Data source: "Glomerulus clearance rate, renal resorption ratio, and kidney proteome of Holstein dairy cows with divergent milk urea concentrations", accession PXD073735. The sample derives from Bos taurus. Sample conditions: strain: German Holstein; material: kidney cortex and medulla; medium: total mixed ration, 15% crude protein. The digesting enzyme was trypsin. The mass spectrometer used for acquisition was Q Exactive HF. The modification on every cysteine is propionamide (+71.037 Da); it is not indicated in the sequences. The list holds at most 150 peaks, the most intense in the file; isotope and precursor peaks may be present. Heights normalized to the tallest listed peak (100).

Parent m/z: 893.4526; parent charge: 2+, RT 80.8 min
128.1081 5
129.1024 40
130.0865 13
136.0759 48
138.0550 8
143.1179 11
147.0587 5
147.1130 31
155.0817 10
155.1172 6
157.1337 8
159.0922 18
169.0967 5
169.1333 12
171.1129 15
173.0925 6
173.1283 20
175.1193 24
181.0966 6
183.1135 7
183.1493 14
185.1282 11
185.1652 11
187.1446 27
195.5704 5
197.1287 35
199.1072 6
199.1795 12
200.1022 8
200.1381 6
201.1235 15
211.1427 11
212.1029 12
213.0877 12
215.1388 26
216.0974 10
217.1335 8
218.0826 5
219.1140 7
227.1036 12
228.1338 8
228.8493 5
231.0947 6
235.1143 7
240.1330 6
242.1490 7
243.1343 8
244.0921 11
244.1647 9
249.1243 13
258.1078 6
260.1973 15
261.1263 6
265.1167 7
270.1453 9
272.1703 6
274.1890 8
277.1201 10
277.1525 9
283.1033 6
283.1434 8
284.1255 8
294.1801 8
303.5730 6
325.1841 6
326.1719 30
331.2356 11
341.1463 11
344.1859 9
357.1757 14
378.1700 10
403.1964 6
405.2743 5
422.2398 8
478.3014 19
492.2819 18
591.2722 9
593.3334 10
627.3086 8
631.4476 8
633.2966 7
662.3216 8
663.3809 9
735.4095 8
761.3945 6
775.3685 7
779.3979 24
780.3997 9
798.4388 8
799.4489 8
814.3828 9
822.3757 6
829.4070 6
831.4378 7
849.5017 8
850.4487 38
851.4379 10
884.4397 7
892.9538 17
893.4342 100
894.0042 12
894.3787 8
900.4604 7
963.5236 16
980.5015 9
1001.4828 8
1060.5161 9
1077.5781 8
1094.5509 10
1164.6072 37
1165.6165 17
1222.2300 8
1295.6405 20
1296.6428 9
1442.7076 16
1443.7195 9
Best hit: LTEFMSNLAWDFAIK (very likely, 90%)
Precursor error: +5.5 ppm; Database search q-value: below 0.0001; Source protein: Acyl-CoA dehydrogenase family member 10 (LOC511425, A0AAA9TJ26); Location: 651-665; Precursor neutral mass: 1784.891 Da
Assignments: {"129.10": "y1-H2O+", "130.09": "y1-NH3+", "147.11": "y1+", "159.09": "immonium W", "187.14": "a2+", "197.13": "b2-H2O+", "215.14": "b2+", "260.20": "y2+", "326.17": "b3-H2O+", "331.24": "y3+", "344.19": "b3+", "478.30": "y4+", "593.33": "y5+", "761.39": "y6-H2O+", "779.40": "y6+", "780.40": "y6+ iso1", "850.45": "y7+", "884.44": "precursor-H2O++", "963.52": "y8+", "1077.58": "y9+", "1164.61": "y10+", "1165.62": "y10+ iso1", "1295.64": "y11+", "1296.64": "y11+ iso1", "1442.71": "y12+", "1443.72": "y12+ iso1"}